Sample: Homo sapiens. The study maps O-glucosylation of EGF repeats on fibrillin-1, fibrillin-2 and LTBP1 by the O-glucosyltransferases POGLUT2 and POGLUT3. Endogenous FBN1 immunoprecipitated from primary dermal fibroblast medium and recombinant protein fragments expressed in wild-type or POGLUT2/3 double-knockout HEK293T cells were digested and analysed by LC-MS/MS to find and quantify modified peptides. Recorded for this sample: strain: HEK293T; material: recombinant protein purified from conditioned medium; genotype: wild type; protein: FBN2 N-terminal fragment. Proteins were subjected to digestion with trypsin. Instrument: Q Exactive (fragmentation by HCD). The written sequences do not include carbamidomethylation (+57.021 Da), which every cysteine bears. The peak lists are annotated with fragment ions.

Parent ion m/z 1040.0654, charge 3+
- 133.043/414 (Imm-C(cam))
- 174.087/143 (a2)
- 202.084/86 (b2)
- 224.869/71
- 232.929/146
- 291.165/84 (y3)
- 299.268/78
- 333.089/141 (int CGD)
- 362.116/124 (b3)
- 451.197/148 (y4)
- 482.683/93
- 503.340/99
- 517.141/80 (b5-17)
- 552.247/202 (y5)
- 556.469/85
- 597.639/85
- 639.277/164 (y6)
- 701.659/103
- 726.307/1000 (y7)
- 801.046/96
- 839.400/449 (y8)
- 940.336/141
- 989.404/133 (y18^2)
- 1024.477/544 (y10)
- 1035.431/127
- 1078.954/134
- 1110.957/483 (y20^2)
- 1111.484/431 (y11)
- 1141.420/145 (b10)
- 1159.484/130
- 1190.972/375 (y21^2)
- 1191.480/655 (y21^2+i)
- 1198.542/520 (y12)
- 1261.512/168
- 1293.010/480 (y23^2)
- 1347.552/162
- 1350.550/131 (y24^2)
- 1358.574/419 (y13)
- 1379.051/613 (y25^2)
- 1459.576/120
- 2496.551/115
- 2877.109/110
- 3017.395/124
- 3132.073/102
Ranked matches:
1. NSCGDGFCSRPNM(ox)CTCSSGQISSTCGSK [confident, 99%]
Modified residues: oxidation on M13 | Formula: C116H188N40O49S6 | Calculated mass: 3117.1773 Da | Precursor mass error: -0.9 ppm | Share of listed intensity explained: 78% | Bonds covered: 17 of 27 | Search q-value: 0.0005 | Source protein: Fibrillin-2 (FBN2, P35556) | Species: Homo sapiens | Neutral mass: 3117.174 Da